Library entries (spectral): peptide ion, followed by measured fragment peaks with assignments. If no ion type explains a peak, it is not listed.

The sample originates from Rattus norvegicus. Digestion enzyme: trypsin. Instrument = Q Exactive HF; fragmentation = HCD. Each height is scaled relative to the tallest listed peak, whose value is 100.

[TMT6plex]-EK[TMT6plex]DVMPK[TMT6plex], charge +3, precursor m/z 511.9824
230.170 100 tag ion
376.277 63 y(1)
416.253 90 b(3) 2+
465.787 27 b(4) 2+
473.330 82 y(2)
531.307 23 b(5) 2+
703.440 27 y(4)
1061.608 14 b(5)
How sure: almost certain, 98%